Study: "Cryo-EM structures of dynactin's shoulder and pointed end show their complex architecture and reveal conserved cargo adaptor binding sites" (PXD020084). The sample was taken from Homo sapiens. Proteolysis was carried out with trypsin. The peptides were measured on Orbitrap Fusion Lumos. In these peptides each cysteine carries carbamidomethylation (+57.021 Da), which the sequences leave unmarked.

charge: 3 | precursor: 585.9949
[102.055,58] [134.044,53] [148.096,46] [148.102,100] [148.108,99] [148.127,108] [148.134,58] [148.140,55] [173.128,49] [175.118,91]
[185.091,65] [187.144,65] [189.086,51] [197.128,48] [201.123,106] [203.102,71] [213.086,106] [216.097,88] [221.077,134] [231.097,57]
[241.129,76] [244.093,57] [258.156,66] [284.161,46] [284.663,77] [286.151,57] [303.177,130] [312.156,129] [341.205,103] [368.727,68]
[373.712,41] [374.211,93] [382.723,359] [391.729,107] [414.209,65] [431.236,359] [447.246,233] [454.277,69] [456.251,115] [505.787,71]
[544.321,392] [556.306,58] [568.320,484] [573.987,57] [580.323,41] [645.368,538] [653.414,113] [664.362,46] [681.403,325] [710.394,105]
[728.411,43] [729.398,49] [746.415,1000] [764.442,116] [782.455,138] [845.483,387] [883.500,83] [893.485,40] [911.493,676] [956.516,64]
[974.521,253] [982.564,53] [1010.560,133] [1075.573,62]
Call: TRPVNLTEVTTLQQR (0.99)
Molecular formula: C74H130N24O25; Calculated monoisotopic mass: 1754.9639 Da; Intensity explained: 82%; Backbone bonds with an ion: 12 of 14; Species: Homo sapiens; Specificity: one end was not made by the enzyme; Order not shown by the fragments: T1-R2, P3-V4
Fragment matches: 746.415 y_6, 911.493 b_8, 645.368 y_5, 568.320 b_5, 544.321 y_4, 845.483 y_7, 382.723 b_7-H2O 2+, 431.236 y_3, 681.403 b_6, 974.521 y_8, 447.246 b_8-H2O 2+, 782.455 b_7, 1010.560 b_9, 303.177 y_2, 764.442 b_7-H2O, 456.251 b_8 2+, 391.729 b_7 2+, 213.086 int(TE-H2O), 201.123 int(VT), 341.205 b_6 2+, 175.118 y_1, 883.500 a_8, 284.663 b_5 2+, 241.129 b_2-NH3, 505.787 b_9 2+, 203.102 int(TT), 454.277 b_4, 258.156 b_2, 414.209 y_3-NH3, 185.091 int(TT-H2O), 956.516 y_8-H2O, 1075.573 y_9, 102.055 immonium E, 556.306 b_10 2+, 231.097 int(TE), 286.151 y_2-NH3, 982.564 a_9, 173.128 int(VT-CO), 197.128 int(PV), 728.411 y_6-H2O, 580.323 precursor-NH3 3+, 373.712 y_6 2+, 893.485 b_8-H2O